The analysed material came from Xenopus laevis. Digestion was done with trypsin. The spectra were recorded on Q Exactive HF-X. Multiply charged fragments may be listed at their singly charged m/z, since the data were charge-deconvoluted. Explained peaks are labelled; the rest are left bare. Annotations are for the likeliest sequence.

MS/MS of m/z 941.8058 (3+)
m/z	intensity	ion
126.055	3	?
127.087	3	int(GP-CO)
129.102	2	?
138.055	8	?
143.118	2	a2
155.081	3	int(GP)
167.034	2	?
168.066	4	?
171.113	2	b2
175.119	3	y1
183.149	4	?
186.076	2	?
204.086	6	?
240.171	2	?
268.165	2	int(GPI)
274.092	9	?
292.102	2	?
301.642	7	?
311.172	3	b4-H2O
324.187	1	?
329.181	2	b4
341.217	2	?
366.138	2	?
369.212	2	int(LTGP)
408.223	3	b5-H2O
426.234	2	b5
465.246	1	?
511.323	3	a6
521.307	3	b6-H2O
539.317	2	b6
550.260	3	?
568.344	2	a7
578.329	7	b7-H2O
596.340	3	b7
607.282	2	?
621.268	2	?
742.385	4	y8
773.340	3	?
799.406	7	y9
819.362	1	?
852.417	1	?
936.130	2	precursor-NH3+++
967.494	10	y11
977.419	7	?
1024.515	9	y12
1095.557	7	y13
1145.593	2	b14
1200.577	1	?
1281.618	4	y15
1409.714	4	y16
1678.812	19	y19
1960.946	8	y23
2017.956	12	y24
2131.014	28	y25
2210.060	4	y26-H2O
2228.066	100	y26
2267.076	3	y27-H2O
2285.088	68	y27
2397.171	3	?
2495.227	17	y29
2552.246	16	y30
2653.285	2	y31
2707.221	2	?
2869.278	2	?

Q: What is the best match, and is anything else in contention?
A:
- GLTGPIGPP(+15.99)GPGGAPGDKGEAGPAGPSGPTGAR | high

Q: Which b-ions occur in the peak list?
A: b2, b4, b5, b6, b7 and b14.

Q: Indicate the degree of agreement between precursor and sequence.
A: The m/z calculates to 941.8055, so the error is +0.3 ppm.

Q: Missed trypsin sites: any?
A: Number missed: 1, directly after K18.

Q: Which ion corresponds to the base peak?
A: m/z 2228.066 is due to y26, that is, the last 26 residues (PPGPGGAPGDKGEAGPAGPSGPTGAR), charge 1+.